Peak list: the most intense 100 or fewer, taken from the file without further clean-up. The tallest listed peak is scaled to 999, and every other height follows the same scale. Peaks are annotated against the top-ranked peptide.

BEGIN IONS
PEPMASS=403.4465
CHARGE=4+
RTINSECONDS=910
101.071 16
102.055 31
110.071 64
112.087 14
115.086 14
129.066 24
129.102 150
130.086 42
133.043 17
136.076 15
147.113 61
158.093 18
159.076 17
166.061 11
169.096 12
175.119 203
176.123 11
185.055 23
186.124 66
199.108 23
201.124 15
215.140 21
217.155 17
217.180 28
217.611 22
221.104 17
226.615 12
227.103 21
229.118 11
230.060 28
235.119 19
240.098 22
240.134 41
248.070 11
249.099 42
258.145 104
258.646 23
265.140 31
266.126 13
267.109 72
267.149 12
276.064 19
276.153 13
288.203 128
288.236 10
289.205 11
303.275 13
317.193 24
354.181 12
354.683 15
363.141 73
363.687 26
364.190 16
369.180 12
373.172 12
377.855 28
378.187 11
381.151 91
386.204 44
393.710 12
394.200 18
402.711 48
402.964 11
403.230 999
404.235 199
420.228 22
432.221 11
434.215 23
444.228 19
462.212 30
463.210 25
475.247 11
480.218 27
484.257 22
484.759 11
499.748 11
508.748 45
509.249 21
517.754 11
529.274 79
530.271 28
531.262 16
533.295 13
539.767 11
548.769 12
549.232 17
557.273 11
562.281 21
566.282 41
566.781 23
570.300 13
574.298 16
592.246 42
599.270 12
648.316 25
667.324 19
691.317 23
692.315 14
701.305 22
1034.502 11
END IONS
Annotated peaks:
m/z 102.055: a1+
m/z 110.071: imm H
m/z 129.102: y1-H2O+
m/z 130.086: y1-NH3+
m/z 147.113: y1+
m/z 249.099: b2-H2O+
m/z 258.145: y2-H2O+
m/z 267.109: b2+
m/z 267.149: y4++
m/z 276.153: y2+
m/z 363.141: b3-H2O+
m/z 373.172: internal EKD
m/z 377.855: y9+++
m/z 378.187: y9+++ iso1
m/z 381.151: b3+
m/z 444.228: y7-H2O++
m/z 462.212: b4-H2O+
m/z 480.218: b4+
m/z 508.748: y8-H2O++
m/z 509.249: y8-H2O++ iso1
m/z 517.754: y8++
m/z 533.295: y4+
m/z 557.273: y9-H2O++
m/z 566.282: y9++
m/z 566.781: y9++ iso1
m/z 599.270: internal PEEKD
m/z 648.316: y5+
m/z 1034.502: y8+
Interpretation: EHNVPEEKDEKEK 0.99
PTMs: none | Formula: C67H107N19O27 | Calculated mass: 1609.7584 Da | Precursor error: -0.9 ppm | Backbone bonds with an ion: 8 of 12 | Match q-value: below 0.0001 | From protein: Syntaxin-binding protein 5 (STXBP5, Q5T5C0) | Species: Homo sapiens

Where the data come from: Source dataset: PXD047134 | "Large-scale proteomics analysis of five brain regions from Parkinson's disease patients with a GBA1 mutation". Sample from Homo sapiens. Tissue lysed in 5% SDS, S-Trap digestion with trypsin, nanoUPLC C18 (T3 HSS) 150 min gradient, Q Exactive HFX, data-dependent acquisition Top20. Digestion enzyme: trypsin. Ions fragmented via HCD.